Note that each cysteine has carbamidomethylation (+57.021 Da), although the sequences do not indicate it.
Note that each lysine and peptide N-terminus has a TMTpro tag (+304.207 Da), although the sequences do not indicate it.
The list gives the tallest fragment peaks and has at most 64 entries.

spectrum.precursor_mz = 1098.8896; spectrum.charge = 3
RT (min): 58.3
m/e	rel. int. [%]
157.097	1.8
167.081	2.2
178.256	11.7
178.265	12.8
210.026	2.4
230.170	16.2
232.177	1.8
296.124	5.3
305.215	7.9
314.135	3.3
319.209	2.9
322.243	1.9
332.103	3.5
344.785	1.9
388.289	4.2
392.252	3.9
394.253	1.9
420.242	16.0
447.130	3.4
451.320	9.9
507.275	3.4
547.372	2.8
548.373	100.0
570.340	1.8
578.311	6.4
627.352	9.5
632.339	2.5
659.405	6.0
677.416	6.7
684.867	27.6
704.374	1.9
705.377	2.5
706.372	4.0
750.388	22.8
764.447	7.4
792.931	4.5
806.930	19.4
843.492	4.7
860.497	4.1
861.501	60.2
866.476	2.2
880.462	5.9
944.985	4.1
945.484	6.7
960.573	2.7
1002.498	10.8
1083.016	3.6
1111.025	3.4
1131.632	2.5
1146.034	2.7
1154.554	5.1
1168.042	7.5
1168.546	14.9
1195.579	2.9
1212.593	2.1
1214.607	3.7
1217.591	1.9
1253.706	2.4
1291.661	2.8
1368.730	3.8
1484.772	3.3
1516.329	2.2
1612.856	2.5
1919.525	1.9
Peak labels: 451.320 -> y1, 548.373 -> y2, 677.416 -> y3, 764.447 -> y4, 861.501 -> y5, 960.573 -> y6, 1131.632 -> y8, 1291.661 -> y9, 420.242 -> b1, 507.275 -> b2, 578.311 -> b3, 706.372 -> b4, 1253.706 -> b6, 627.352 -> b6^2, 1368.730 -> b7, 684.867 -> b7^2, 750.388 -> b8^2, 1612.856 -> b9, 806.930 -> b9^2, 880.462 -> b10^2, 944.985 -> b11^2, 1002.498 -> b12^2, 1111.025 -> b14^2, 1168.042 -> b15^2, 1217.591 -> b16^2, 659.405 -> y3-H2O, 843.492 -> y5-H2O, 296.124 -> int(PSE-H2O), 314.135 -> int(PSE), 332.103 -> int(CGN), 447.130 -> int(DCGN), 305.215 -> cleaved tag, 945.484 -> b11^2 iso1, 1168.546 -> b15^2 iso1
Suggested sequence: DSAQKDDMIFEDCGNVPSEPK (0.99)
Chemical formula: C122[13C]21H227N29[15N]6O48S2
Calculated monoisotopic mass: 3293.6366 Da
Error: +3.2 ppm
Explained intensity: 78%
Bond coverage: 19 of 20
From protein: Sodium/potassium-transporting ATPase subunit beta-1 (Atp1b1, P14094)
Residues whose order the peaks leave open: K5-D6

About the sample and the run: The origin of the sample is Mus musculus. Experimental condition: material: heart. The digesting enzyme was trypsin. Instrument: Orbitrap Fusion Lumos, HCD.